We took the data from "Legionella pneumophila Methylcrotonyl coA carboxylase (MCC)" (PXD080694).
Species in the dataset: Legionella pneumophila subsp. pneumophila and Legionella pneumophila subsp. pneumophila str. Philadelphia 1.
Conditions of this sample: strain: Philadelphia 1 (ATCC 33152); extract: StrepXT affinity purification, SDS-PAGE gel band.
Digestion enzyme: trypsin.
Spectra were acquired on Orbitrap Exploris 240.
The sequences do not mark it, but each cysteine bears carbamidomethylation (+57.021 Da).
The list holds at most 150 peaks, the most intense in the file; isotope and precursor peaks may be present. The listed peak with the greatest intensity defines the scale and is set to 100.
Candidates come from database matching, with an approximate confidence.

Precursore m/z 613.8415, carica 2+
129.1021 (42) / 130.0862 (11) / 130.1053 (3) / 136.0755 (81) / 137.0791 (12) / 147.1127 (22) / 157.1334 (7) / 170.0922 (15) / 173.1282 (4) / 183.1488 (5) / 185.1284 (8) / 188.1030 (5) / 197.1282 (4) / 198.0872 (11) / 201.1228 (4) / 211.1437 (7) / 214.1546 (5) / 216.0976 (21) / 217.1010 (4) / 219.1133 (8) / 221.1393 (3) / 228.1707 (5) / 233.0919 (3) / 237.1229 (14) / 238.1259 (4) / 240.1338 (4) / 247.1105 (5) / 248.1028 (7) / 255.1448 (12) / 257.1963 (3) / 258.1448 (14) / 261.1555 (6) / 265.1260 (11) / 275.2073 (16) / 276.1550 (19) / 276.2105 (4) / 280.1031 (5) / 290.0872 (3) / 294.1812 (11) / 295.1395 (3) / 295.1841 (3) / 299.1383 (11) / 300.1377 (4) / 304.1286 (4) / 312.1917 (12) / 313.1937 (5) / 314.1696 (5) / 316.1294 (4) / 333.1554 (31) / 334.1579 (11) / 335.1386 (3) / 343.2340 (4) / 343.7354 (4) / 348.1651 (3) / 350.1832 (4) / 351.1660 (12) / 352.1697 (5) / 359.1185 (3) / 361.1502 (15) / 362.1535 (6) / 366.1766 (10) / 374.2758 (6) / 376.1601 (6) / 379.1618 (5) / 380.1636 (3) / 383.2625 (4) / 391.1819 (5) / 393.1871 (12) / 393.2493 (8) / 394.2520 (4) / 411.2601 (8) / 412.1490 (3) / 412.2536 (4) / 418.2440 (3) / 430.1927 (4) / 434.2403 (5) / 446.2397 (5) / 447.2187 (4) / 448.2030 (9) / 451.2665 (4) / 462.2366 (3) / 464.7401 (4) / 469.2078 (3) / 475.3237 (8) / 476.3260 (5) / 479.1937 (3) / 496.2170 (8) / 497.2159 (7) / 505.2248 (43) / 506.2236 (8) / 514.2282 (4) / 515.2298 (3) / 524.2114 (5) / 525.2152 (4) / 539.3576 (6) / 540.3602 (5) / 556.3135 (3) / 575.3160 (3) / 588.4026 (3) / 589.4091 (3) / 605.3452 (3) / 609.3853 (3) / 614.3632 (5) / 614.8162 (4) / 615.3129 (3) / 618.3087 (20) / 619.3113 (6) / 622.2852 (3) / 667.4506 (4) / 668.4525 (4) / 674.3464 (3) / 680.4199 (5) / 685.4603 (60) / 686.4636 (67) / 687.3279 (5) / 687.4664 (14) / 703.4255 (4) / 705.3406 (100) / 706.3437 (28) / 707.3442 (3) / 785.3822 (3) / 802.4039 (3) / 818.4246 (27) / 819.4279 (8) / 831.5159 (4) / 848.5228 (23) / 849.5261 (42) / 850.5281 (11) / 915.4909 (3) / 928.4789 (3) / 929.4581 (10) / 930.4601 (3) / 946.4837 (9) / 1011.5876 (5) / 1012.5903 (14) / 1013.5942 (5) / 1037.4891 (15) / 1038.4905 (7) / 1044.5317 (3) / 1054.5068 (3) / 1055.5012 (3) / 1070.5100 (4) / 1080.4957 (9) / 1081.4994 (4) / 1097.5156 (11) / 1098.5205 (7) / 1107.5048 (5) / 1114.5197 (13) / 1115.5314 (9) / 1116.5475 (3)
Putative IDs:
  GGTYYPLTVKK (0.99)
Modifications: none | Elemental formula: C58H91N13O16 | Monoisotopic mass: 1225.6707 Da | Matched intensity: 31% | Bond coverage: 8 of 10 | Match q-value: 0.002 | From protein: Propionyl CoA carboxylase beta subunit (lpg1827, Q5ZUH1) | Location: 114-124 | Observed mass: 1225.668 Da | Residues whose order the peaks leave open: G1-T3
Peak identities: 136.08 [Y immonium], 685.46 [y6], 129.10 [y1-H2O], 848.52 [y7], 147.11 [y1], 216.10 [b3], 275.21 [y2], 361.15 [b4-H2O], 312.19 [int(PLT)], 137.08 [Y immonium isotope], 351.17 [a4], 198.09 [b3-H2O], 130.09 [y1-NH3], 294.18 [int(PLT-H2O)], 475.32 [y4], 411.26 [int(PLTV)], 374.28 [y3], 362.15 [b4-H2O isotope], 539.36 [int(PLTVK)], 379.16 [b4], 188.10 [a3], 476.33 [y4 isotope], 313.19 [int(PLT) isotope], 524.21 [b5-H2O], 1011.59 [y8], 352.17 [a4 isotope], 217.10 [b3 isotope], 276.21 [y2 isotope], 343.23 [y6²⁺], 667.45 [y6-H2O], 588.40 [y5], 130.11 [y1-H2O isotope], 257.20 [y2-H2O], 295.18 [int(PLT-H2O) isotope], 380.16 [b4 isotope]